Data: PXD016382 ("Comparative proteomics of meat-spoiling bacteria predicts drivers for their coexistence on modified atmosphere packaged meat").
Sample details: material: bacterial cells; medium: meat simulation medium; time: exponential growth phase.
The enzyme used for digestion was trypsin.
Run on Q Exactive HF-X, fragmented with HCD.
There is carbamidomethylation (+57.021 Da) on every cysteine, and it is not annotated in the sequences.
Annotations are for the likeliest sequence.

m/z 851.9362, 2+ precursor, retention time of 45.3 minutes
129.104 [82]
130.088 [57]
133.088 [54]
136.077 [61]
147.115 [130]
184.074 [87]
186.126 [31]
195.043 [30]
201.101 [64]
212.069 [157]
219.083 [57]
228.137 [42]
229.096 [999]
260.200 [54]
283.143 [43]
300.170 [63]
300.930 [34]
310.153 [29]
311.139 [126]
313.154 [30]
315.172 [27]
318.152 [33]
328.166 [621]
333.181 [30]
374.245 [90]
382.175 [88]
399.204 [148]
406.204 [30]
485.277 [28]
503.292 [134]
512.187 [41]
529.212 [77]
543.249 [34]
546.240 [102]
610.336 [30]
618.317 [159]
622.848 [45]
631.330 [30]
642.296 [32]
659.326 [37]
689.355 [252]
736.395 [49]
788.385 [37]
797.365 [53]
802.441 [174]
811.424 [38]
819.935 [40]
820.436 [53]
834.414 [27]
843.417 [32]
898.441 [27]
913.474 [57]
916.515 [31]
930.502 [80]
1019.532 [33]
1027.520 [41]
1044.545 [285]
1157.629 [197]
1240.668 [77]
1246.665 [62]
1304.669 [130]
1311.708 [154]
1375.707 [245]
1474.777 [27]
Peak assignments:
y1 +K 147.115
y2 +I 260.200
y3 +N 374.245
y4 +E 503.292
y5 +D 618.317
y6 +A 689.355
y7 +L 802.441
y8 +Q 930.502
y9 +N 1044.545
y10 +L 1157.629
y11 +M(ox) 1304.669
y12 +A 1375.707
y13 +V 1474.777
b2 +NN 229.096
b3 +V 328.166
b4 +A 399.204
b5 +M(ox) 546.240
b6 +L 659.326
y1-H2O 129.104
y1-NH3 130.088
y4-H2O 485.277
y8-NH3 913.474
y9-NH3 1027.520
y11-CH4SO 1240.668
y12-CH4SO 1311.708
b2-NH3 212.069
b3-H2O 310.153
b3-NH3 311.139
b4-NH3 382.175
b5-NH3 529.212
b6-NH3 642.296
a2 201.101
a3 300.170
a6 631.330
prec-CH4SO++ 819.935
prec-NH3++ 843.417
int AM(ox) 219.083
int LN 228.137
int VAM(ox) 318.152
prec-CH4SO++ M+1 820.436
Candidates:
* NNVAM(ox)LNQLADENIK, 0.99
Elemental formula: C70H119N21O26S
Monoisotopic mass: 1701.8356 Da
Error: +13.1 ppm
Cleavages seen: 13 of 14
Source protein: Toxic anion resistance protein (RAK27_13155, A0AAW9JS43)
Protein positions: 150-164
Order taken from the database: none